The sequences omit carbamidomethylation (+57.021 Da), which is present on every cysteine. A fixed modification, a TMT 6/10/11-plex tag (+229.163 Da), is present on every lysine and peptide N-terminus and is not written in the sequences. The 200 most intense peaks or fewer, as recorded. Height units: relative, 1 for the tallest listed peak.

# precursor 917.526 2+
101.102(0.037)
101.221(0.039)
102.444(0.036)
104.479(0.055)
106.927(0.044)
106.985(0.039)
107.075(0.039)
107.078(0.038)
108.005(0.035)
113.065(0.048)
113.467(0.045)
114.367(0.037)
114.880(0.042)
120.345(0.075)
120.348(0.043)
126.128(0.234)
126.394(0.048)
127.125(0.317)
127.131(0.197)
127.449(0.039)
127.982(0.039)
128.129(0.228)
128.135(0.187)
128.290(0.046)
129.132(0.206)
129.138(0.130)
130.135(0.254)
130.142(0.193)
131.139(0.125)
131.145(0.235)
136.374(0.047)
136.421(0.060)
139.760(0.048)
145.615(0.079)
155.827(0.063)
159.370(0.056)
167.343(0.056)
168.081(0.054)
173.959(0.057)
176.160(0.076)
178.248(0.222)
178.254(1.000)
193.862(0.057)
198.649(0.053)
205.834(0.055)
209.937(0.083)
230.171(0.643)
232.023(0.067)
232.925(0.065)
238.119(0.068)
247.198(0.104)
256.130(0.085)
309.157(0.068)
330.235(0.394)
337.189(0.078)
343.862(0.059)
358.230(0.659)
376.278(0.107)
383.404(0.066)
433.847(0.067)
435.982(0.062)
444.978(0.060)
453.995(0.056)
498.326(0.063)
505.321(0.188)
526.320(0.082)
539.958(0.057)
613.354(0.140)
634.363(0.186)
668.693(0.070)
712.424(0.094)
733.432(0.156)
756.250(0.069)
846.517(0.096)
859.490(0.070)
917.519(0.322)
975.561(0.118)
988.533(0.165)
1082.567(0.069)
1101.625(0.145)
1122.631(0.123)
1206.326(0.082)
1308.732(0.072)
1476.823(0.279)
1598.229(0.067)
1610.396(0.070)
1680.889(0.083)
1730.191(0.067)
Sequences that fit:
- QPASVFQ(deam)LVEEK 99%
Modifications: deamidation on Q7 | Elemental formula: C78[13C]8H138N16[15N]2O25 | Matched intensity: 58% | Cleavages seen: 10 of 11 | Protein: Rubrerythrin (Dhaf_2235, B8FSQ7) | Location: 200-211
Peak annotations: 126.128: tag reporter, 127.125: tag reporter, 127.131: tag reporter, 128.129: tag reporter, 128.135: tag reporter, 129.132: tag reporter, 129.138: tag reporter, 130.135: tag reporter, 130.142: tag reporter, 131.139: tag reporter, 131.145: tag reporter, 230.171: tag ion, 238.119: int PAS-H2O, 256.130: int PAS, 330.235: a1, 358.230: b1, 376.278: y1, 498.326: a3, 505.321: y2, 526.320: b3, 613.354: b4, 634.363: y3, 712.424: b5, 733.432: y4, 846.517: y5, 859.490: b6, 975.561: y6, 988.533: b7, 1101.625: b8, 1122.631: y7, 1308.732: y9, 1476.823: y11

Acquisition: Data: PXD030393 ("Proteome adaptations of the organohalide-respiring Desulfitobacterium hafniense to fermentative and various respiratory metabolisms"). Biological source: Desulfitobacterium hafniense DCB-2. Sample details: strain: DCB-2; material: cells; extract: OFF-Gel peptide fraction; fraction: 03. For digestion, trypsin was used. Instrument: Orbitrap Fusion Lumos; fragmentation: HCD.